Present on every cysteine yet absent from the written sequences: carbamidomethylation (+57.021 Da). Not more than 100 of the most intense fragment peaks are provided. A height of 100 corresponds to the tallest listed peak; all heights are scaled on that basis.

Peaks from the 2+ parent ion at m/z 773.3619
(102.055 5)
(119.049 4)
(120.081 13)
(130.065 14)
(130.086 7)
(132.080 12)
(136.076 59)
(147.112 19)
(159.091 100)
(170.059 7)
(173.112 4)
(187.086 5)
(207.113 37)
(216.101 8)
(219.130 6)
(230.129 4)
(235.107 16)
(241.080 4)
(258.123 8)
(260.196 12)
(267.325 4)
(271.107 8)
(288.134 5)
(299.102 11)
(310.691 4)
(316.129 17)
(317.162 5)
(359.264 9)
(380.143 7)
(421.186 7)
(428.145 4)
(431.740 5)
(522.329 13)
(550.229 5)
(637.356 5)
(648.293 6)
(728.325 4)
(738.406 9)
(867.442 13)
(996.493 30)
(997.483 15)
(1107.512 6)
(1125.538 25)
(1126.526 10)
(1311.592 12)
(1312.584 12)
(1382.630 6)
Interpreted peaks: imm E 102.055 | y(1)-NH3 130.086 | imm Y 136.076 | y(1) 147.112 | imm W 159.091 | a(2) 207.113 | int(AW-CO) 230.129 | b(2) 235.107 | int(AW) 258.123 | y(2) 260.196 | int(WE-CO) 288.134 | int(WE) 316.129 | y(3) 359.264 | int(TDY) 380.143 | b(3) 421.186 | y(4) 522.329 | b(4) 550.229 | y(5) 637.356 | y(6) 738.406 | y(7) 867.442 | y(8) 996.493 | y(9)-H2O 1107.512 | y(9) 1125.538 | y(10) 1311.592 | y(10) 13C 1312.584 | y(11) 1382.630
Match: YAWEEETDYVIK 0.99
Elemental formula: C72H100N14O24
Matched intensity: 74%
Backbone bonds with an ion: 11 of 11
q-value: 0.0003
Residues whose order the peaks leave open: none

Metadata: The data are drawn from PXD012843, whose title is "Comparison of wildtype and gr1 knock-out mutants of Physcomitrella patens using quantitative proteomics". The biological source of the sample is Physcomitrium patens. Sample conditions: material: protonema; treatment: high light; time: 1 h; mixed genotypes: wild type background (plastid roGFP2 sensor line) and gr1 knockout. Digest: trypsin. Acquisition details: instrument Q Exactive, fragmentation HCD.